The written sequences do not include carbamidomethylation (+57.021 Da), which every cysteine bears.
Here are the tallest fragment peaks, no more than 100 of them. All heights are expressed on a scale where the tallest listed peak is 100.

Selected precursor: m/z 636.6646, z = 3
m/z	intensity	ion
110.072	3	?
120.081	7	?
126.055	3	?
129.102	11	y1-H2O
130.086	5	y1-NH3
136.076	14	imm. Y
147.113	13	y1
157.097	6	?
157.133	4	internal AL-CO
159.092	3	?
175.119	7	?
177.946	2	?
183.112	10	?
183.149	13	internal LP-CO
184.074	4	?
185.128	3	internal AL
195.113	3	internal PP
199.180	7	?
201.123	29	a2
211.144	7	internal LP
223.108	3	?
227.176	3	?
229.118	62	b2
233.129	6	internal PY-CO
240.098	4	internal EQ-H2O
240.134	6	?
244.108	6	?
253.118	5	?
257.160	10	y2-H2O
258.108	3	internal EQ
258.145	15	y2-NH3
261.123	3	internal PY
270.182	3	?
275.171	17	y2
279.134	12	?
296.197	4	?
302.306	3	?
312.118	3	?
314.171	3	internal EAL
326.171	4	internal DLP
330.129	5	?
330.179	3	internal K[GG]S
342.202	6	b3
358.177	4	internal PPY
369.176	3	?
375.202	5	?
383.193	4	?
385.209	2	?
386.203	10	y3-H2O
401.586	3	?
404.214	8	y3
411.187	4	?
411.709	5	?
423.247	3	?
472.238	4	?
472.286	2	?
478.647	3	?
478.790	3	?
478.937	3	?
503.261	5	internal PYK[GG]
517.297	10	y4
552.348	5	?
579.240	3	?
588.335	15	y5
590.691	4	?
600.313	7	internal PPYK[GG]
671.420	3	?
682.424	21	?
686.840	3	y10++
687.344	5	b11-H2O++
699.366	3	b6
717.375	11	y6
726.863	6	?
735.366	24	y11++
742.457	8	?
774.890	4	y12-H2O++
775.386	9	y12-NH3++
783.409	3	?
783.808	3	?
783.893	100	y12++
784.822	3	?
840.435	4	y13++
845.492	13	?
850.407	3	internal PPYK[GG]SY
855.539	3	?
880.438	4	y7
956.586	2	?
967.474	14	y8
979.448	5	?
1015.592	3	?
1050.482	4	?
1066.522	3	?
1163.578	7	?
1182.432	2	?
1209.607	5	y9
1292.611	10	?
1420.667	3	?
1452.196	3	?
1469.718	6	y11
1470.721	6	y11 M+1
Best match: IDLPPYK[GG]SYEALEQK
Reliability: 99%
Mods: a diglycine remnant of ubiquitin on K7 | Molecular formula: C87H134N20O28 | Calculated mass: 1906.9676 Da | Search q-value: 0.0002 | Protein: E3 ubiquitin-protein ligase (A0A0F7SQ62) | Location: 820-834 | Species: Phaffia rhodozyma | Order not shown by the fragments: I1-D2

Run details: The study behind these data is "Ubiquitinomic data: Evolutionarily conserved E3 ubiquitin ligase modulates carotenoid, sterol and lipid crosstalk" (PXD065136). Origin (species): Phaffia rhodozyma. Recorded for this sample: strain: CBS 6938; genotype: wild type; material: cells; time: 12 h culture; extract: K-ε-GG ubiquitin remnant peptide enrichment. Digestion was done with trypsin. MS/MS on Q Exactive HF-X, fragmentation by HCD.